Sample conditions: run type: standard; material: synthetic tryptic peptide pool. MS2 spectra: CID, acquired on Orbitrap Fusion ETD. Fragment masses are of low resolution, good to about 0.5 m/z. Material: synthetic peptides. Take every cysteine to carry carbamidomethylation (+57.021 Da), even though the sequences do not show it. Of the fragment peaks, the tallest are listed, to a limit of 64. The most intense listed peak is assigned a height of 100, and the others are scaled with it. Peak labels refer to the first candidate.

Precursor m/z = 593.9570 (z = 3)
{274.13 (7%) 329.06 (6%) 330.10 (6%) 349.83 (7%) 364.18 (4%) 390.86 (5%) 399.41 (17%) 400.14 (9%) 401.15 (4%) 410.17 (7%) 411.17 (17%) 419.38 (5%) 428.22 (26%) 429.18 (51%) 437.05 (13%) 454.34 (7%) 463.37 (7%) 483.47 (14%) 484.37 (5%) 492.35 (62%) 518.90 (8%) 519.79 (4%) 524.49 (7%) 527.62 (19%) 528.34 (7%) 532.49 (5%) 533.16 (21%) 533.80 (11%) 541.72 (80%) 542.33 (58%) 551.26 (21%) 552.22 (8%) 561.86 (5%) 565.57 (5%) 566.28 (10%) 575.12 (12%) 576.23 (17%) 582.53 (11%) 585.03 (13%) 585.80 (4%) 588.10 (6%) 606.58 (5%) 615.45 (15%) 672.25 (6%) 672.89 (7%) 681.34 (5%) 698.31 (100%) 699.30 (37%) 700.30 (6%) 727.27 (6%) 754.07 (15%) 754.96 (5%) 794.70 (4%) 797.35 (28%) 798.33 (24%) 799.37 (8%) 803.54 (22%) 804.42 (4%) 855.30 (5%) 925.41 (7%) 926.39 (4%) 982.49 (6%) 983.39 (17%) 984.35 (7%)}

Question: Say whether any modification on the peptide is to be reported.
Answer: None to report.

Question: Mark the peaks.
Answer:
274.13	y2 +VR
551.26	y4 +NY
698.31	y5 +F
797.35	y6 +V
925.41	y7 +Q
463.37	y7^2
982.49	y8 +G
527.62	y9^2 +A
727.27	b6
400.14	b7^2 +A
855.30	b8 +G
428.22	b8^2
983.39	b9 +Q
492.35	b9^2
541.72	b10^2 +V
615.45	b11^2 +F
672.25	b12^2 +N
754.07	b13^2 +Y
803.54	b14^2 +V
681.34	y5-NH3
552.22	y4+i
699.30	y5+i
926.39	y7+i
984.35	b9+i

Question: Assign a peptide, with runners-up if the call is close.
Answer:
#1 FHNAEQAGQVFNYVR [almost certain]

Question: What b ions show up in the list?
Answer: b6, b7, b8, b9, b10, b11, b12, b13 and b14.

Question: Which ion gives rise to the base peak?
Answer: For m/z 698.31, the assignment is y5: the last 5 residues (FNYVR), charge 1+.

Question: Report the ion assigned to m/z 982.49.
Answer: Ion y8 is the peak at m/z 982.49: the last 8 residues (GQVFNYVR), charge 1+.

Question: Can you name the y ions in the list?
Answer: y2, y4, y5, y6, y7, y8 and y9.